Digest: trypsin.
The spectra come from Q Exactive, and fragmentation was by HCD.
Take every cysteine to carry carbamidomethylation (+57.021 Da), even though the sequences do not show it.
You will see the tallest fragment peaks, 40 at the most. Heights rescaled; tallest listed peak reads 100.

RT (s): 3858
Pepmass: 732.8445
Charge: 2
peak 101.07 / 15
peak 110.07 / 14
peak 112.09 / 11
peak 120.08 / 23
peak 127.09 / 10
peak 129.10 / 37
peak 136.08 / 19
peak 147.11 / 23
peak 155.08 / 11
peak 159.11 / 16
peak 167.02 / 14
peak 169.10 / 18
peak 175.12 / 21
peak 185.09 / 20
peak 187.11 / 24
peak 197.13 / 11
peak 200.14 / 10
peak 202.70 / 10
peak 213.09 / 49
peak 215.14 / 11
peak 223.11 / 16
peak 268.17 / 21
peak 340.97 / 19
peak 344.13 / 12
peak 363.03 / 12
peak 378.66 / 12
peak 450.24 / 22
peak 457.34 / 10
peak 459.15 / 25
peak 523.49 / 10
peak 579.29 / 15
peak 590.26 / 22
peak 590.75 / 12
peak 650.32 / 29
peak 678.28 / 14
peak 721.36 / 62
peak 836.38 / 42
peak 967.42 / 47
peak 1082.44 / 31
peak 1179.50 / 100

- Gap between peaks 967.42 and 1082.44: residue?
  Delta = 115.02; match: aspartate (D) (residue mass 115.03).

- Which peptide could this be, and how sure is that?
  VSVPDMDAAEAFGR - 99%

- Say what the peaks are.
  175.12  y1 +R
450.24  y4 +AFG
579.29  y5 +E
650.32  y6 +A
721.36  y7 +A
836.38  y8 +D
967.42  y9 +M
1082.44  y10 +D
1179.50  y11 +P
590.26  y11²⁺
187.11  b2 +VS
169.10  b2-H2O
268.17  b3-H2O
159.11  a2
185.09  PD-CO internal
197.13  VP internal
213.09  PD internal
344.13  PDM internal
459.15  PDMD internal
112.09  imm(R-NH3)
120.08  imm(F)

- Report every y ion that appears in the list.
  y1, y4, y5, y6, y7, y8, y9, y10 and y11.

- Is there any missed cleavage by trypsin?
  None present.